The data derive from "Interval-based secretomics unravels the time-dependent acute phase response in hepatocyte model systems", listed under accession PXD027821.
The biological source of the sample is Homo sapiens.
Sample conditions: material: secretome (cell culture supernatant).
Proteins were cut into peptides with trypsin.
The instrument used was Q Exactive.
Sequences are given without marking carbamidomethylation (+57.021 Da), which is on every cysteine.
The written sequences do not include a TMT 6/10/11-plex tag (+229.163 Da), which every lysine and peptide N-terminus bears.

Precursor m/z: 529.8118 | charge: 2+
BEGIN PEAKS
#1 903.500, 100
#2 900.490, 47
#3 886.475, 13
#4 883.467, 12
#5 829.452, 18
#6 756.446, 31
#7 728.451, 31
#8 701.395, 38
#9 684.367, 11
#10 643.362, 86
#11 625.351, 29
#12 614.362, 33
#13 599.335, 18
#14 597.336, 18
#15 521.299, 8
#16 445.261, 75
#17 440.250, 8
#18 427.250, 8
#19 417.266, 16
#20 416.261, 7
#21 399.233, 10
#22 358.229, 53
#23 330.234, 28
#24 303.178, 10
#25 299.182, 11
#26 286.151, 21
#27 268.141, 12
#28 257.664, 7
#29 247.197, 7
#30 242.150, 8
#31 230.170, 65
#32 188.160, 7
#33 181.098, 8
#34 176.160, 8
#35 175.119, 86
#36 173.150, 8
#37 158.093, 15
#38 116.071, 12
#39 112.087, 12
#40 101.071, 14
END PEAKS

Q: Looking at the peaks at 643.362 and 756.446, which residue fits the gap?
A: The gap comes to 113.084. The residue that fits is leucine or isoleucine (L/I), residue mass 113.084.

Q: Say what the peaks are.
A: 175.119 -> y1, 303.178 -> y2, 416.261 -> y3, 614.362 -> y5, 701.395 -> y6, 358.229 -> b1, 445.261 -> b2, 643.362 -> b4, 756.446 -> b5, 158.093 -> y1-NH3, 286.151 -> y2-NH3, 399.233 -> y3-NH3, 597.336 -> y5-NH3, 684.367 -> y6-NH3, 427.250 -> b2-H2O, 625.351 -> b4-H2O, 330.234 -> a1, 417.266 -> a2, 728.451 -> a5, 521.299 -> precursor-NH3++, 242.150 -> LQ internal, 440.250 -> PTLQ internal, 101.071 -> imm Q, 112.087 -> imm R-NH3, 230.170 -> whole tag

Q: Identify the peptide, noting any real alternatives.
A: QSPTLQR - 0.99

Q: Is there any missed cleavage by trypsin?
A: Zero missed sites.